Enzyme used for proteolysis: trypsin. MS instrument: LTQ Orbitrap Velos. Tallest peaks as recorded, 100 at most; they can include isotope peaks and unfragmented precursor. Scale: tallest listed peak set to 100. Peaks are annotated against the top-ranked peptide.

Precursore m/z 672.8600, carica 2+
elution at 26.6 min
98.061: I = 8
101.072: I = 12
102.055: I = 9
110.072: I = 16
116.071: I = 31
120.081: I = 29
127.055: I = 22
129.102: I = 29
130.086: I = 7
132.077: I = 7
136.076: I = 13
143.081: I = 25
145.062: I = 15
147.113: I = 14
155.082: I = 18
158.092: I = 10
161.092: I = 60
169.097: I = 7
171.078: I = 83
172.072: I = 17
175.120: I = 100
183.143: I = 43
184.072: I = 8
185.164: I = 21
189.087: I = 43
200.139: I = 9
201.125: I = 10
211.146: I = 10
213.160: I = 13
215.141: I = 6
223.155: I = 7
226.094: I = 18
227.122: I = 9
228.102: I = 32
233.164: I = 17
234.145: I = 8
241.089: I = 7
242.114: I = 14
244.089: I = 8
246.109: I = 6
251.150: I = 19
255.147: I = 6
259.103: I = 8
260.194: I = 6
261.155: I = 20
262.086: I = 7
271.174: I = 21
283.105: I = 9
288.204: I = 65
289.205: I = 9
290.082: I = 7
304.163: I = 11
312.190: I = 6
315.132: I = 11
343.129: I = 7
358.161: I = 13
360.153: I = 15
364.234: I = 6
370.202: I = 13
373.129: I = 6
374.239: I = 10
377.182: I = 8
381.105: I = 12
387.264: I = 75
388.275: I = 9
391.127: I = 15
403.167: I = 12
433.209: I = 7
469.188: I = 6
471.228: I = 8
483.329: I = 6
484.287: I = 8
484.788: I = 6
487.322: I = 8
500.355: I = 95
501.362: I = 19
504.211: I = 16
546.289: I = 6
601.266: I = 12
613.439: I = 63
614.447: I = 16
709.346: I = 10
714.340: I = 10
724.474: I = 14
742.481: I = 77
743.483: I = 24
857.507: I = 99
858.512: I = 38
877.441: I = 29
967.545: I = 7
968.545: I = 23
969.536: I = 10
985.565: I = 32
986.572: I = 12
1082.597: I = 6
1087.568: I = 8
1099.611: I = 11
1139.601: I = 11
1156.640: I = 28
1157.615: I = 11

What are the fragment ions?
175.120 → y1
288.204 → y2
500.355 → y4
613.439 → y5
742.481 → y6
857.507 → y7
985.565 → y8
1099.611 → y9
1156.640 → y10
189.087 → b2
246.109 → b3
360.153 → b4
158.092 → y1-NH3
271.174 → y2-NH3
483.329 → y4-NH3
724.474 → y6-H2O
968.545 → y8-NH3
484.287 → y8-H2O++
1139.601 → y10-NH3
171.078 → b2-H2O
343.129 → b4-NH3
161.092 → a2
145.062 → int(SG)
172.072 → int(GN)
185.164 → int(LV-CO)
213.160 → int(LV)
259.103 → int(SGN)
358.161 → int(DEI)
101.072 → imm. Q
102.055 → imm. E
289.205 → y2 13C
484.788 → y8-H2O++ 13C
501.362 → y4 13C
614.447 → y5 13C
743.483 → y6 13C
858.512 → y7 13C
986.572 → y8 13C

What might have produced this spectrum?
TSGNQDEILVIR (confidence 99%)